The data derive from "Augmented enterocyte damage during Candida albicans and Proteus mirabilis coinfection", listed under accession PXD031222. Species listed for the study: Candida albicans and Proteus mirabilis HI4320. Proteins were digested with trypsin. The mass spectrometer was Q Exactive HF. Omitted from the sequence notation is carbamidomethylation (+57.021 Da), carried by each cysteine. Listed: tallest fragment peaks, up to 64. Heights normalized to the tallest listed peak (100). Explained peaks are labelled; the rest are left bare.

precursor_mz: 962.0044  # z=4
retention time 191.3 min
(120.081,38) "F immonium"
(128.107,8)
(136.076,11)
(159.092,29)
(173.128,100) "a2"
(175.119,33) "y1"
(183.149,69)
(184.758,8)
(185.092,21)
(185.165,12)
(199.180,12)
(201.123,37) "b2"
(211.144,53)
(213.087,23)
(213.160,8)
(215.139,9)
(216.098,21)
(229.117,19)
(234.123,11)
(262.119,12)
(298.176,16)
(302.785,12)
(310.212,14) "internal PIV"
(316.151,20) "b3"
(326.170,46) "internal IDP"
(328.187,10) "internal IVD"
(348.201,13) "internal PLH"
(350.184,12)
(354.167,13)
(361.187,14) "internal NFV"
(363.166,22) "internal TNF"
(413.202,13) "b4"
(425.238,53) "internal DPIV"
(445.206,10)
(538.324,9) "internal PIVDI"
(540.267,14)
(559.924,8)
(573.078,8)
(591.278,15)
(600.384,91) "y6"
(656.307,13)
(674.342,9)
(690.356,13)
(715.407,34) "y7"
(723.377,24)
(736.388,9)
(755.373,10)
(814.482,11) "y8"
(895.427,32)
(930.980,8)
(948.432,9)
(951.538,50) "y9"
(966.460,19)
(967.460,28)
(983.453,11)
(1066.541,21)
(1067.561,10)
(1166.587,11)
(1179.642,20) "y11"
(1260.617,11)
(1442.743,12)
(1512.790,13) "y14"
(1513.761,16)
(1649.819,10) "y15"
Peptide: SIDPIVDITNFVLLEMGQPLHAFDLDHVDGAVVVR
Confidence in the match: 0.90
Calculated mass: 3843.9869 Da; Backbone bonds with an ion: 11 of 34; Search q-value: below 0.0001; Source protein: Phenylalanine--tRNA ligase beta subunit (pheT, B4ETL1); Taxon: Proteus mirabilis; Precursor neutral mass: 3843.988 Da; Order not shown by the fragments: S1-I2, I5-L20, A22-D24, L25-D26, G30-V34